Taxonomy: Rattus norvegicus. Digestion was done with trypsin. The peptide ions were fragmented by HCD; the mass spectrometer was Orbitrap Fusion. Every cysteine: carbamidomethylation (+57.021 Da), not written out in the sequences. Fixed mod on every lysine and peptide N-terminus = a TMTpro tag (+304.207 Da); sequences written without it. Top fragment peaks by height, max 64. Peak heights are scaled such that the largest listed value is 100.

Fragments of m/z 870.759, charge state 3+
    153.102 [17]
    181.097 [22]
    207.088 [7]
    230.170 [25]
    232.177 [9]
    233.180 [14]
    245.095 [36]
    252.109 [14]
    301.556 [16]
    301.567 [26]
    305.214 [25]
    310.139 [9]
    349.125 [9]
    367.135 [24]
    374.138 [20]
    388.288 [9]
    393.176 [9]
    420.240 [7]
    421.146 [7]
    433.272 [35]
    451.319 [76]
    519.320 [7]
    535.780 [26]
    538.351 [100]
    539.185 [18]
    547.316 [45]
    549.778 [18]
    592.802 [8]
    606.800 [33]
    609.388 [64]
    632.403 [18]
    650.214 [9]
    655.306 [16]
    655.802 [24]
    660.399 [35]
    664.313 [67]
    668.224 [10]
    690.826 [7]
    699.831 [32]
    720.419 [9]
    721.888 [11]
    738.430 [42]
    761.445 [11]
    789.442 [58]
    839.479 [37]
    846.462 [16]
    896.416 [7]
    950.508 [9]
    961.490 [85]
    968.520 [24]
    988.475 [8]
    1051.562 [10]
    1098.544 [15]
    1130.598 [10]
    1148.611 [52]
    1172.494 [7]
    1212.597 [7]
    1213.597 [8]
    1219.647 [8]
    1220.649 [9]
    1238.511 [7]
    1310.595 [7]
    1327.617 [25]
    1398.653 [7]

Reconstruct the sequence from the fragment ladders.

The precursor ion at m/z 870.759 carries charge 3+, so its neutral mass is 2609.255 Da.

From a start of water plus a proton (19.018), the y ions read from the C-terminal end:
y1 451.319: +432.301 = K(+304.21)
y2 538.351: +87.032 = S
y3 609.388: +71.037 = A
y4 738.430: +129.042 = E
y5 839.479: +101.049 = T
y6 968.520: +129.041 = E
The whole peptide (MH+) lies 1641.74 above the last y ion, matching a gap, not read here

b series, reading in from the N-terminus, initial value a proton (1.007):
b1 433.272: +432.265 = Q with the terminal +304.21
b2 547.316: +114.044 = N
b3 660.399: +113.083 = L/I
b4 789.442: +129.043 = E
b5 846.462: +57.020 = G
b6 961.490: +115.028 = D
b7 1098.544: +137.054 = H
b8 1212.597: +114.053 = N
b9 1327.617: +115.020 = D
b10 1398.653: +71.036 = A

Across the two ladders, b 1398.653 to the complement of y 968.520: 244.10 = a mass that would fit M(+15.99) + P

These steps get as far as QNLEGDHNDA<gap 244.10>ETEASK, leaving the gaps open. I and L are not distinguished.

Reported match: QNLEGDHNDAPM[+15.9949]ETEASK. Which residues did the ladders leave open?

PM[+15.9949] weighs 244.088, for the gap of 244.10.
The whole peptide comes to 2609.252 Da, against 2609.255 measured.

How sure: 0.99
Peak annotations: y2 538.35, b6 961.49, y1 451.32, b9++ 664.31, y3 609.39, b4 789.44, y8-CH4SO 1148.61, b2 547.32, y4 738.43, y5 839.48, int PM[+15.9949] 245.10, b3 660.40, b1 433.27, b8++ 606.80, b10++ 699.83, intact tag 305.21, b9 1327.62, int DHN 367.14, y6 968.52, b9-NH3++ 655.80, int PM[+15.9949]E 374.14, a3 632.40, b7++ 549.78, b9-H2O++ 655.31, b5 846.46, b7 1098.54, int HN 252.11, a4 761.45, y7-CH4SO 1051.56, y4-H2O 720.42, y9-CH4SO isotope 1220.65, y6-H2O 950.51, b8 isotope 1213.60, y9-CH4SO 1219.65, a2 519.32, y5++ 420.24, b10 1398.65, b10-H2O++ 690.83, b8 1212.60, b9-NH3 1310.60